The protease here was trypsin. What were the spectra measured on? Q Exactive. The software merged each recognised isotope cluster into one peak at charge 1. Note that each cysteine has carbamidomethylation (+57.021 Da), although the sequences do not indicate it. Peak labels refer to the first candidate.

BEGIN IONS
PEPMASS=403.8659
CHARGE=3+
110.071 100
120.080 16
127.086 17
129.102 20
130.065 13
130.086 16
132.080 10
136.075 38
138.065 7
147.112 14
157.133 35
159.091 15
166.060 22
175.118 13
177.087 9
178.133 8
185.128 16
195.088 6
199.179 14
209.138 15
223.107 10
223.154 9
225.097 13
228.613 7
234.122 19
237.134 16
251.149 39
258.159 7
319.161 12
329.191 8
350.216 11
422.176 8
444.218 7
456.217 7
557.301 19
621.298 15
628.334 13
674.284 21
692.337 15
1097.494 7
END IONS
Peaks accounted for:
* 147.112 = y1
* 319.161 = y3
* 456.217 = y4
* 228.613 = y4^2
* 674.284 = y6
* 251.149 = b2
* 350.216 = b3
* 129.102 = y1-18
* 130.086 = y1-17
* 422.176 = y7-17^2
* 223.154 = a2
* 110.071 = immonium H
* 159.091 = immonium W
Best hit: LHVWMSHGDK - 0.99
PTMs: none; Elemental formula: C54H80N16O14S; Precursor mass error: -0.2 ppm; Intensity explained: 42%; Cleavages seen: 6 of 9; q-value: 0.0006; Residues the ladder does not order: L1-H2, M5-S6, G8-D9